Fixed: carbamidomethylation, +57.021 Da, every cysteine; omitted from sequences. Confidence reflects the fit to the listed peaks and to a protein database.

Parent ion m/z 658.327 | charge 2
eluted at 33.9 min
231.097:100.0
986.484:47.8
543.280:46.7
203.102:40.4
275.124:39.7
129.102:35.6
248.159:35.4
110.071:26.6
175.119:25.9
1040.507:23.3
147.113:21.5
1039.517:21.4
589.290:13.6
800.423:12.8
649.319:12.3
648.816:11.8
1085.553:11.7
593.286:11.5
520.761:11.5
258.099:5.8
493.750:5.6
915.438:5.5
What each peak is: [(110.071, "immonium H"), (129.102, "y1-H2O"), (147.113, "y1"), (203.102, "a2"), (231.097, "b2"), (248.159, "y2"), (493.750, "y9++"), (543.280, "y10++"), (649.319, "parent-H2O++"), (800.423, "y7"), (915.438, "y8"), (986.484, "y9"), (1085.553, "y10")]
Call: TEVADHQSSITK
Match probability: 0.99
Chemical formula: C54H90N16O22; Protein: Membrane fusion protein (MFP) family protein (PP_1797, Q88LY0); Taxon: Pseudomonas putida; Precursor neutral mass: 1314.639 Da

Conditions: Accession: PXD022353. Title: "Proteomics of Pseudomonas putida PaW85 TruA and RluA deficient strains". Biological source: Pseudomonas putida KT2440. Cells grown in M9 glucose + casamino acids to mid-log (OD580 ~1.0); whole-cell proteome trypsin digested; label-free LC-MS/MS on Agilent 1200 nanoLC with LTQ Orbitrap XL; MaxQuant/Perseus quantification. Experimental condition: strain: PaW85 (KT2440 isogenic); material: whole cells; genotype: rluA deletion; medium: M9 glucose + casamino acids; time: mid-log phase. Proteolytic enzyme: trypsin. Data were collected on LTQ Orbitrap XL.